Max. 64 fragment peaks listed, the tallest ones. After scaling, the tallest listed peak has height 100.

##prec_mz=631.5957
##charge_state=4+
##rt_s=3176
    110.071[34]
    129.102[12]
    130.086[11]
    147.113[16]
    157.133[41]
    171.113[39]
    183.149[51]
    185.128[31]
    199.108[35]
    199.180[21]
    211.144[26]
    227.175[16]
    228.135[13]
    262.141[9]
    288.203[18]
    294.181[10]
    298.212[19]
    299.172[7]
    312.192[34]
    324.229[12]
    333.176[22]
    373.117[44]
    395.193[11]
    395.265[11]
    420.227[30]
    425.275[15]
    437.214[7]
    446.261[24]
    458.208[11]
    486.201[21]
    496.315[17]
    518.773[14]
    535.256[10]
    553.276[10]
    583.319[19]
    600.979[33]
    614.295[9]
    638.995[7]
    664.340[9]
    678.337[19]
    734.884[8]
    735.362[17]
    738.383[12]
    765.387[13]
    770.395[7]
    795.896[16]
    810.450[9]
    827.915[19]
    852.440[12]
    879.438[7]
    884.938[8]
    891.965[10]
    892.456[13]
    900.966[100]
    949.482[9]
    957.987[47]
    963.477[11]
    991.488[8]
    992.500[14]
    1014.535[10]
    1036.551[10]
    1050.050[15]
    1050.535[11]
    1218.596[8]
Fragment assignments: H immonium at 110.071 | y_1-H2O+ at 129.102 | y_1-NH3+ at 130.086 | y_1+ at 147.113 | internal-LA-CO at 157.133 | a_2+ at 171.113 | internal-PI-CO at 183.149 | internal-LA at 185.128 | b_2+ at 199.108 | internal-IL-CO at 199.180 | internal-PI at 211.144 | internal-IL at 227.175 | internal-IN at 228.135 | y_2+ at 262.141 | b_3-H2O+ at 294.181 | internal-ILA at 298.212 | internal-AIN at 299.172 | b_3+ at 312.192 | internal-PIL at 324.229 | y_3+ at 333.176 | internal-PILA at 395.265 | b_4+ at 425.275 | internal-HIAD at 437.214 | y_4+ at 446.261 | b_5+ at 496.315 | y_9++ at 518.773 | y_5+ at 583.319 | y_16+++ at 600.979 | y_17+++ at 638.995 | y_13++ at 738.383 | y_14++ at 795.896 | y_7+ at 810.450 | y_15++ at 852.440 | y_16-H2O++ at 891.965 | y_16-NH3++ at 892.456 | y_16++ at 900.966 | y_17-NH3++ at 949.482 | y_17++ at 957.987 | y_18++ at 1014.535 | y_9+ at 1036.551 | y_19++ at 1050.050
Peptide candidates: {"TPILAINPIDRPGEPENLHIADK": 0.99}
Modified residues: none
Intensity explained: 73%
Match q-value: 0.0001
Neutral mass: 2522.354 Da
Order not shown by the fragments: T1-P2, R11-E14, P15-E16, N17-L18

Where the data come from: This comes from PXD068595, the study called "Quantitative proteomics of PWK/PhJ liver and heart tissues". This one is from Mus musculus. Experimental condition: strain: PWK/PhJ; material: heart. Protein cleavage by trypsin. MS instrument: Orbitrap Exploris 480 | fragmentation: HCD.